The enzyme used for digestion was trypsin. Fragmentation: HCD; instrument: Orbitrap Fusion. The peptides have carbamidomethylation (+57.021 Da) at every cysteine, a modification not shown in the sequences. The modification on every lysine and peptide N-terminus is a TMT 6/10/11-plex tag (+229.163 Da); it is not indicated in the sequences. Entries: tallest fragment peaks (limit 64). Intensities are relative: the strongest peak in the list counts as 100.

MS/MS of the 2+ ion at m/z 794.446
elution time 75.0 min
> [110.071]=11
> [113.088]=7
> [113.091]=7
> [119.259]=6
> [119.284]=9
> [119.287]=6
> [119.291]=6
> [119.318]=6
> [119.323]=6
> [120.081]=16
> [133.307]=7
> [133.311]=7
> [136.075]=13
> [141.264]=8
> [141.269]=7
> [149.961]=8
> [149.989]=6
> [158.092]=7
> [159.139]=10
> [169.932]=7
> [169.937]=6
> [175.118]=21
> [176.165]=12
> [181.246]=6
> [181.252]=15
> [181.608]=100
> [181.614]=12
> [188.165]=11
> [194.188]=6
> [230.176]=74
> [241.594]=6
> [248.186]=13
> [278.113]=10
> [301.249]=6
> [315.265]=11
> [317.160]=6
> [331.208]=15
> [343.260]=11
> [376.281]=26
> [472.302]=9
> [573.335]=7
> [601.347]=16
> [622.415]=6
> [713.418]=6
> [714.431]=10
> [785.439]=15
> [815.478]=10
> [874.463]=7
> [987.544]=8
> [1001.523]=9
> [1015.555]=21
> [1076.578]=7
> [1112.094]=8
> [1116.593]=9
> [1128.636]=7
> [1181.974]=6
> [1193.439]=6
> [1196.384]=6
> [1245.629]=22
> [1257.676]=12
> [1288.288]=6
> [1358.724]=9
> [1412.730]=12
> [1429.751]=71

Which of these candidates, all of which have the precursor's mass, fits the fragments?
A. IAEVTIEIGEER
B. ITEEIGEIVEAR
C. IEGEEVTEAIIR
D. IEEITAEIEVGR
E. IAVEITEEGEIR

IEEITAEIEVGR (D). Matched b and y ions by option: 3 for A, 7 for B, 5 for C, 15 for D and 3 for E.

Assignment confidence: 0.99
Assignments:
ion	m/z
y1	175.118
y3	331.208
y5	573.335
y8	874.463
y9	987.544
y10	1116.593
y11	1245.629
b1	343.260
b2	472.302
b3	601.347
b4	714.431
b5	815.478
b7	1015.555
b8	1128.636
b9	1257.676
y1-NH3	158.092
a1	315.265
p-H2O²⁺	785.439